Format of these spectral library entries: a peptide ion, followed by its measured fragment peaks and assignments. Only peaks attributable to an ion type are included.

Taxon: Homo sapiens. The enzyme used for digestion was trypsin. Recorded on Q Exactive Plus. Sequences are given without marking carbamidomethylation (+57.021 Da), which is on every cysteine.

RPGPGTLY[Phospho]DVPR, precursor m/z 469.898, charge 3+
729.295 [1.000] "y5+",
254.160 [0.923] "b2+",
272.172 [0.865] "y2+",
371.236 [0.832] "y3+",
486.265 [0.720] "y4+",
216.041 [0.590] "Imm-Y(ph)",
175.118 [0.565] "y1+",
465.253 [0.490] "b5+",
548.292 [0.225] "b6-H2O+",
421.691 [0.161] "y6++",
842.374 [0.126] "y6+"
P(correct): 99%